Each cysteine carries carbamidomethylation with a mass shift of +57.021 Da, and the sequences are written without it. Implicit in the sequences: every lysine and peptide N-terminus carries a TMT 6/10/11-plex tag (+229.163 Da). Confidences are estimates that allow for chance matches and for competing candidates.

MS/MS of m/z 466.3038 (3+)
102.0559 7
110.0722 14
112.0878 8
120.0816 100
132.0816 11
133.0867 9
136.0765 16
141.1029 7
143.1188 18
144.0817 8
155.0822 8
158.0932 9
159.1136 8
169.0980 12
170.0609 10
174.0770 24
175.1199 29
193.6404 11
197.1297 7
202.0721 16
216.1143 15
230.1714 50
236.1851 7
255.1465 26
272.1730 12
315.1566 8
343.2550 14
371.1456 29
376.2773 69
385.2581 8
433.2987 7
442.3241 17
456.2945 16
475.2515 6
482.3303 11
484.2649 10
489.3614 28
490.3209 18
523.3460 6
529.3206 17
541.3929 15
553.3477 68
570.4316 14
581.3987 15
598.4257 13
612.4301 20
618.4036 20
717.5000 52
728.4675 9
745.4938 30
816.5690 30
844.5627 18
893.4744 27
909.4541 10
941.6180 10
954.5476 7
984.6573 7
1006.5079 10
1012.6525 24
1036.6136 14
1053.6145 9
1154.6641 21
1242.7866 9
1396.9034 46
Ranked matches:
1. RIVFVPALPR	confident
Chemical formula: C64[13C]4H114N17[15N]O13 | Error: -1.5 ppm | Bond coverage: 8 of 9 | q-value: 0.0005 | Species: Cupriavidus necator | Stretches of unproven order: I2-V3
Identified fragments: 175.12: y1, 272.17: y2, 385.26: y3, 456.29: y4, 553.35: y5, 193.64: b1^2, 598.43: b3, 745.49: b4, 844.56: b5, 941.62: b6, 1012.65: b7, 158.09: y1-17, 255.15: y2-17, 482.33: b2-17, 581.40: b3-17, 728.47: b4-17, 570.43: a3, 717.50: a4, 816.57: a5, 984.66: a7, 1396.90: parent, 112.09: R-17 immonium, 120.08: F immonium, 230.17: intact tag

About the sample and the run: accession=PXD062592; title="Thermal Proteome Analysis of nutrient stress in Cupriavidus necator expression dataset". Species: Cupriavidus necator H16. Conditions of this sample: strain: H16; material: cells. Enzyme: trypsin. Acquisition was done on Q Exactive. Fragment peaks have been charge-reduced to 1+ wherever their charge could be determined.